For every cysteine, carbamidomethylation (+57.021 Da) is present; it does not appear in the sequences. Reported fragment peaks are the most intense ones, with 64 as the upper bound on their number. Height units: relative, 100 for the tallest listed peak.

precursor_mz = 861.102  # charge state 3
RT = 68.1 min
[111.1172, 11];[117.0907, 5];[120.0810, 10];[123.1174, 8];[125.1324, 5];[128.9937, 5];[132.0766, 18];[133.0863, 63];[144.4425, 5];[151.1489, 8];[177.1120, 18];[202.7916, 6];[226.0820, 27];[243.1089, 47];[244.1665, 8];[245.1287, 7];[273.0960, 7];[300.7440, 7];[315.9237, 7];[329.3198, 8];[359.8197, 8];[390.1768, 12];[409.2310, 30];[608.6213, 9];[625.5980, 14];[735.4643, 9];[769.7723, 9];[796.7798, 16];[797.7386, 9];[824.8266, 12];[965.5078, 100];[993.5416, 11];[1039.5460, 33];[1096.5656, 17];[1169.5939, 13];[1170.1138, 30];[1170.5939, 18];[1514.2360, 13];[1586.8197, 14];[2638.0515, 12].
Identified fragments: 409.2310 y3 | 735.4643 y6 | 993.5416 y8 | 1586.8197 y13 | 965.5078 y16(2+) | 1169.5939 y19(2+) | 243.1089 b2 | 390.1768 b3 | 226.0820 b2-17 | 245.1287 int(FP) | 120.0810 imm. F
Assignment: NQFNFPFVETYTVEEVKVHPR picked at isotope +1 (prob. 90%)
Calculated monoisotopic mass: 2579.2809 Da | Protein: Ceramide kinase-like protein (CERKL, Q49MI3) | Position in protein: 480-500 | Taxon: Homo sapiens | Observed mass: 2580.284 Da (M+1 peak)

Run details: The biological source of the sample is Homo sapiens. Peptides were generated by digestion with trypsin. Acquired with HCD fragmentation.